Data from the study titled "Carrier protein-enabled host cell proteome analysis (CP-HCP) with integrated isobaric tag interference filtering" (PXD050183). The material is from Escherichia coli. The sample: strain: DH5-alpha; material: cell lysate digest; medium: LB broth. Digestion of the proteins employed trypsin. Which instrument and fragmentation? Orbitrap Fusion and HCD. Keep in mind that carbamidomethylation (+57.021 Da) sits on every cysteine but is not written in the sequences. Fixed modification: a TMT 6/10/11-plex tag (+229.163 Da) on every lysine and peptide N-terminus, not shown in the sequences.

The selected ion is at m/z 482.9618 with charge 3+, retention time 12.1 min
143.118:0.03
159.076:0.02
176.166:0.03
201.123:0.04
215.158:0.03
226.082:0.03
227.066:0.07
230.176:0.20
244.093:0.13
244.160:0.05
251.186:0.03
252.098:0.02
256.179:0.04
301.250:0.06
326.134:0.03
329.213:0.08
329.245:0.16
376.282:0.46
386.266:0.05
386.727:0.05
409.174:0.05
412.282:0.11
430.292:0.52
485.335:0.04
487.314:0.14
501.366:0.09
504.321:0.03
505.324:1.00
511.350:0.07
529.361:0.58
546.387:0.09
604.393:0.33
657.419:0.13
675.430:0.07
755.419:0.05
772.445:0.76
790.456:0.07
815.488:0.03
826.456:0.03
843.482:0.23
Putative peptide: VTVQDAVEK
How sure: confident, 99%
Modified residues: only the fixed ones; Calculated monoisotopic mass: 1445.8495 Da; Share of listed intensity explained: 84%; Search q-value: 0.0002; Taxon: Escherichia coli
Marked peaks:
* 505.32 = y2
* 772.45 = b5
* 529.36 = b3
* 430.29 = b2
* 376.28 = y1
* 604.39 = y3
* 843.48 = b6
* 329.25 = b1
* 487.31 = y2-H2O
* 657.42 = b4
* 412.28 = b2-H2O
* 501.37 = a3
* 329.21 = y4-H2O++
* 790.46 = y5
* 511.35 = b3-H2O
* 675.43 = y4
* 301.25 = a1
* 755.42 = b5-NH3
* 386.73 = y5-H2O++
* 244.16 = y2-H2O++
* 815.49 = a6
* 826.46 = b6-NH3